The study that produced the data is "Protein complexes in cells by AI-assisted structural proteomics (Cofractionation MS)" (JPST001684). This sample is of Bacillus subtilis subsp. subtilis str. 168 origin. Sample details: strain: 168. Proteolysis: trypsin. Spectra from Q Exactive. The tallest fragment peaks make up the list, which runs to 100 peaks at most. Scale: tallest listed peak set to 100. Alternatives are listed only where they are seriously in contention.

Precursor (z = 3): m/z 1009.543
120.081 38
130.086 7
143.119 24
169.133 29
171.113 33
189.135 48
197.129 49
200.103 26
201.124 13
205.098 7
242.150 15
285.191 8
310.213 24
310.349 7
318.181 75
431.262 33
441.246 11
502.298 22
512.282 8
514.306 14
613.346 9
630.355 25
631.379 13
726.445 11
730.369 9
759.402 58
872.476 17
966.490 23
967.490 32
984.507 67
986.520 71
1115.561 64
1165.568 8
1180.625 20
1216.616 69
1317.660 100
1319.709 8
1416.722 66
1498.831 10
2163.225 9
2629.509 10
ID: GIAQAANTTGVPVIFGIVTTENIEQAIER(+14.02) - possible, 55% / GIAQAANTTGVPVIFGIVTTENIEQAIE(+14.02)R - unlikely, 35%
Too few site-determining ions to place the modification firmly.
Taxon: Bacillus subtilis
Neutral mass: 3025.607 Da
Fragment assignments (top candidate): immonium F = 120.081, a2 = 143.119, internal VP-CO = 169.133, b2 = 171.113, y1 = 189.135, internal VP = 197.129, internal AQ = 200.103, internal VT = 201.124, internal FG = 205.098, b3 = 242.150, internal PVI = 310.213, y2 = 318.181, y3 = 431.262, b5 = 441.246, y4 = 502.298, b6 = 512.282, internal PVIFG = 514.306, y5 = 630.355, y6 = 759.402, y7 = 872.476, b11-H2O = 966.490, b11-NH3 = 967.490, b11 = 984.507, y8 = 986.520, y9 = 1115.561, b13 = 1180.625, y10 = 1216.616, y11 = 1317.660, y12 = 1416.722